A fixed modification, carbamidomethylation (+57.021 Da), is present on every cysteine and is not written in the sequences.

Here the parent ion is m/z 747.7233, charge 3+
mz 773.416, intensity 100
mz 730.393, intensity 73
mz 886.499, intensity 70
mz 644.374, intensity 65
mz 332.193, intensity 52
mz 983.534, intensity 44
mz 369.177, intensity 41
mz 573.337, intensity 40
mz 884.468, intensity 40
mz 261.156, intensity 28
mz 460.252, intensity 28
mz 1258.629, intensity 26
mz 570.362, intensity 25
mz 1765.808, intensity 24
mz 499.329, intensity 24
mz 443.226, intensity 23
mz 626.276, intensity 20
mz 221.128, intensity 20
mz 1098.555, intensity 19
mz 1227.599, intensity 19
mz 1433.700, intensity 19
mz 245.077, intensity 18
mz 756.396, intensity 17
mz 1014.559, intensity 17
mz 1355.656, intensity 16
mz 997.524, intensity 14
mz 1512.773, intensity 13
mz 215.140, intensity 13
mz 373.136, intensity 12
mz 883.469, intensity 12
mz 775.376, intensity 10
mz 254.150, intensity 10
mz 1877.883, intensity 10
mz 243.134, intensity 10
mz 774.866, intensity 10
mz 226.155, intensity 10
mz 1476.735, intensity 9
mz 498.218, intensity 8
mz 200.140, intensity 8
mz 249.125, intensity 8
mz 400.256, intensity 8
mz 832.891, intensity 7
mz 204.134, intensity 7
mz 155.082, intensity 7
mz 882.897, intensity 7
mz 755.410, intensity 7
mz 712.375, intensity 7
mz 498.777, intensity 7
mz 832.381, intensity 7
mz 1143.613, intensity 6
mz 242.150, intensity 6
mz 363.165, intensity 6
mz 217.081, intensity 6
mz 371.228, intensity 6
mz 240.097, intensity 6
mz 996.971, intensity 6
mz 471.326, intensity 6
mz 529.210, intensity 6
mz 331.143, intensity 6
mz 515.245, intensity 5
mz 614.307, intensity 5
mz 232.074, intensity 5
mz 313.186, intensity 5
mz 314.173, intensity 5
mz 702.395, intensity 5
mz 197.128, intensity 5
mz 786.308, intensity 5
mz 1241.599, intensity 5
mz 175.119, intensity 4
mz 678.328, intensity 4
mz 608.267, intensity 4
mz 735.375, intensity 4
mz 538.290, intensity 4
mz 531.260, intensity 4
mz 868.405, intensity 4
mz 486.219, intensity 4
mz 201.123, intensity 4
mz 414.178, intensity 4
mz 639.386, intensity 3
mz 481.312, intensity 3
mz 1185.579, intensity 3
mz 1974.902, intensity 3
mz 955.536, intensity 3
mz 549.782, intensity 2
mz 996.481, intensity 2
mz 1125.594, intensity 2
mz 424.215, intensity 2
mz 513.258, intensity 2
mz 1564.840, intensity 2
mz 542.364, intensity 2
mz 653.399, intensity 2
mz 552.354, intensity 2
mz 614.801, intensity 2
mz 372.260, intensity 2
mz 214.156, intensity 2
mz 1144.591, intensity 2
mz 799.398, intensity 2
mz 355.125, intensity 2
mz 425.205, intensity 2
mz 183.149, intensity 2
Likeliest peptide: KASLVACPGVDEQLEALQAGGK
Probability correct: 0.99
Modified residues: only the fixed ones
Molecular formula: C95H161N27O33S
Mass error: +0.4 ppm
Intensity explained: 80%
Cleavages seen: 17 of 21
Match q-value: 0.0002
Protein match: HAD-superfamily hydrolase (BJF96_g6066, A0A2J8D7C1)
Position in protein: 93-114
Neutral mass: 2240.148 Da
Stretches of unproven order: K1-A2, S3-L4, P8-G9, G21-K22
Assignments:
mz,ion
204.13,y2
261.16,y3
332.19,y4
460.25,y5
573.34,y6
644.37,y7
773.42,y8
886.50,y9
1014.56,y10
1258.63,y12
756.40,y15(2+)
200.14,b2
400.26,b4
499.33,b5
570.36,b6
730.39,b7
884.47,b9
983.53,b10
1098.56,b11
549.78,b11(2+)
1227.60,b12
614.31,b12(2+)
1355.66,b13
678.33,b13(2+)
799.40,b15(2+)
443.23,y5-17
314.17,y7-17(2+)
755.41,y8-18
997.52,y10-17
498.78,y10-18(2+)
1125.59,y11-18
1241.60,y12-17
481.31,b5-18
552.35,b6-18
712.38,b7-18
372.26,a4
471.33,a5
542.36,a6
702.40,a7
955.54,a10
155.08,int. PG
201.12,int. SL
214.16,int. QL-28
215.14,int. LE-28
217.08,int. DE-28
232.07,int. AC
242.15,int. QL
243.13,int. LE
245.08,int. DE
254.15,int. PGV
313.19,int. ALQ
331.14,int. VAC
355.13,int. DEQ-18
369.18,int. PGVD
371.23,int. ASLV
373.14,int. DEQ
414.18,int. CPGV
486.22,int. DEQL
498.22,int. PGVDE
626.28,int. PGVDEQ

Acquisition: The sample analysed here came from Verticillium dahliae JR2. Recorded for this sample: strain: JR2; material: mycelium; medium: simulated xylem medium; time: 2 days; extract: GFP pull-down eluate. The proteins were cleaved with trypsin. Note that the instrument was Q Exactive HF. Charge deconvolution was applied to those fragments whose charge was readable.